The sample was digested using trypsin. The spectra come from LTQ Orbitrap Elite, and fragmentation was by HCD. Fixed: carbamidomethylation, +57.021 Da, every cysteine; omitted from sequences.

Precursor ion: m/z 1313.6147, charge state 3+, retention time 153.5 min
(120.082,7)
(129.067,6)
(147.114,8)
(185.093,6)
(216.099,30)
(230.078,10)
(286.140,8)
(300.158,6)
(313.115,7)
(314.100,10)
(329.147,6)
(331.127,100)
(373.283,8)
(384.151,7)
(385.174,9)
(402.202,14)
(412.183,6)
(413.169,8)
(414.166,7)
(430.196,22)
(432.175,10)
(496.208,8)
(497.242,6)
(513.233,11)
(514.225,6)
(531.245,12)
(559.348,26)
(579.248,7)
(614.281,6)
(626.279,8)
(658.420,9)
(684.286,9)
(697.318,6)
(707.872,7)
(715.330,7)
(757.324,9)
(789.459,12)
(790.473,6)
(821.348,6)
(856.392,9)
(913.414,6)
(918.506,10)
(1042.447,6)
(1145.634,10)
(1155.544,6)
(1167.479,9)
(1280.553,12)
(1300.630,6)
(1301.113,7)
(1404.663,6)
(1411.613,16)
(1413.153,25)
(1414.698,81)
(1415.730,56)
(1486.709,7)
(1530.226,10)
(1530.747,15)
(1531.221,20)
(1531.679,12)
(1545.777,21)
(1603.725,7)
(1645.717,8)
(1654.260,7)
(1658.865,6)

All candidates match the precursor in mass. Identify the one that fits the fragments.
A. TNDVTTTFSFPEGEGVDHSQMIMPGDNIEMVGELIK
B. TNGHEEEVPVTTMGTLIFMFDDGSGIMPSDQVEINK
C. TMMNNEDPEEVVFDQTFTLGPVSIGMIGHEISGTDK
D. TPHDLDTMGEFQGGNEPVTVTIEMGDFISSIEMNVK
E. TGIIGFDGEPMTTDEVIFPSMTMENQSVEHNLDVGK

Best fit: A
Matched ions (b and y): 18 for A, 2 for B, 1 for C, 2 for D and 1 for E.

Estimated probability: 0.99
Peaks accounted for:
ion	m/z
b_3	331.13
b_2	216.10
y_5	559.35
y_26 2+	1413.15
b_4	430.20
y_14	1545.78
a_4	402.20
b_5	531.25
y_7	789.46
b_5-H2O	513.23
y_28 2+	1530.23
y_10	1145.63
b_3-NH3	314.10
y_8	918.51
int. ND	230.08
y_6	658.42
int. EGV	286.14
y_1	147.11
y_3	373.28
int. PGDNIE	626.28
b_4-NH3	413.17
y_13 2+	707.87
y_30 2+	1654.26
int. PGDN	384.15
y_27 2+	1486.71
imm F	120.08
b_7-H2O	715.33
b_3-H2O	313.12
int. GEL	300.16
int. NDV	329.15
y_26-NH3 2+	1404.66
int. PGDNI	497.24
b_6-H2O	614.28
b_4-H2O	412.18
y_15	1658.87
b_5-NH3	514.23